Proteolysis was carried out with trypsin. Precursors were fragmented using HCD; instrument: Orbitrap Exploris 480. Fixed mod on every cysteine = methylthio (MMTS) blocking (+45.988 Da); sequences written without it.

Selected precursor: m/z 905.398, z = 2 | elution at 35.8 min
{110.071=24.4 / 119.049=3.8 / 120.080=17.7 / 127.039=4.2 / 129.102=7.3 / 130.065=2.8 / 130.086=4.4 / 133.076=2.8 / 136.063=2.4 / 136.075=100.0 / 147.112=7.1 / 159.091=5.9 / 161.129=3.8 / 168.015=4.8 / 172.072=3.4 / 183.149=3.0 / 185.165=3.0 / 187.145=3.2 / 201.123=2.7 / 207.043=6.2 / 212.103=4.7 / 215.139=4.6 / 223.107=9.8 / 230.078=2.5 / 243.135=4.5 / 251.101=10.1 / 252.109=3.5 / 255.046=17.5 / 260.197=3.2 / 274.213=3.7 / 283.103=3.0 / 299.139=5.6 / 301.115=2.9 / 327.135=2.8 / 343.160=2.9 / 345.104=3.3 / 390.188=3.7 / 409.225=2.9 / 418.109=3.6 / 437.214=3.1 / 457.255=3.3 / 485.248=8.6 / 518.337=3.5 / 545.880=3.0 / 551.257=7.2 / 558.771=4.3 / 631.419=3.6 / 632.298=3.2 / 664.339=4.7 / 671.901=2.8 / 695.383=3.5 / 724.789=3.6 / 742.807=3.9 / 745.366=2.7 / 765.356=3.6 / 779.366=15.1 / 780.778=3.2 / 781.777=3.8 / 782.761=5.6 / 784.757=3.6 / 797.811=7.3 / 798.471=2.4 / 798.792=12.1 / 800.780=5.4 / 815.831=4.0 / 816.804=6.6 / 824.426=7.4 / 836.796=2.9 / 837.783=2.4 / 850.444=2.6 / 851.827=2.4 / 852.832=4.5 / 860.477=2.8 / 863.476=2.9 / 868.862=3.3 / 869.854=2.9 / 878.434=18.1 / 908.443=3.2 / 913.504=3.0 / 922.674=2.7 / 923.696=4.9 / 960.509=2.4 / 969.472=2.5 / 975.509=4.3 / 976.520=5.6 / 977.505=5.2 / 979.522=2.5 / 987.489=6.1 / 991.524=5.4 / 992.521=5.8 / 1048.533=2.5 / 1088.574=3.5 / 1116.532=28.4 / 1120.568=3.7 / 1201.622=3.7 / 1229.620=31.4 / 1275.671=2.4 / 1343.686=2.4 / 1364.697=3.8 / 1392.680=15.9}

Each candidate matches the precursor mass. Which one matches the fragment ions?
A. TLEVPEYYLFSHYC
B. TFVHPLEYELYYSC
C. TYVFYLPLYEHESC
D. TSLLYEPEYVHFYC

B
A count of matched b and y ions gives 2 for A, 11 for B, 2 for C and 1 for D.

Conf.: 0.99
Fragment assignments: H immonium 110.071 | F immonium 120.080 | Y immonium 136.075 | y1 168.015 | internal LE-CO 215.139 | internal YS-CO 223.107 | internal LE 243.135 | internal YS 251.101 | y2 255.046 | internal YY-CO 299.139 | internal YY 327.135 | y3 418.109 | a4 457.255 | b4 485.248 | b9++ 558.771 | b6 695.383 | b7 824.426 | b8-H2O 969.472 | b8 987.489 | b9 1116.532 | a10 1201.622 | b10 1229.620 | b11 1392.680